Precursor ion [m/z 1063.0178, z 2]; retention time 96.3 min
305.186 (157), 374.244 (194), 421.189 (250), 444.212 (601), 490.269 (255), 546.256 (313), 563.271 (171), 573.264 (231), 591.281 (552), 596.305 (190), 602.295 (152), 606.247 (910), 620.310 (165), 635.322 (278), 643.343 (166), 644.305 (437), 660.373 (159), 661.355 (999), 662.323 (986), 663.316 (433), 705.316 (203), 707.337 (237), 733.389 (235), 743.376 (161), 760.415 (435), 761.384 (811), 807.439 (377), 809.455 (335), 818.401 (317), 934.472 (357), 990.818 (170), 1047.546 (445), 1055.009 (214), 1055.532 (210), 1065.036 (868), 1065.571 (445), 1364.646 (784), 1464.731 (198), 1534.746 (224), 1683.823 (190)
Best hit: GDSALFAVN(+0.98)GFNILVDGGSDR, about even, 60%; GDSALFAVNGFN(+0.98)ILVDGGSDR, less likely, 25%
From protein: Microtubule-associated protein 1A (MAP1A, P78559); Protein positions: 48-68
Annotated peaks, assuming the first: 444.212 b(5), 573.264 b(6)-H2O, 591.281 b(6), 606.247 y(6), 644.305 b(7)-H2O, 662.323 b(7), 705.316 y(7), 733.389 a(8), 743.376 b(8)-H2O, 761.384 b(8), 818.401 y(8), 1364.646 y(13), 1534.746 y(15)

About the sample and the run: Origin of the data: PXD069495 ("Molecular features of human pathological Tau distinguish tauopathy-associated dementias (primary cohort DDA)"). The sample analysed here came from Homo sapiens. Sample details: material: cerebral cortex; clinical group: Alzheimer disease; extract: sarkosyl-insoluble fraction. The proteins were cleaved with trypsin. The peptides were measured on timsTOF Pro.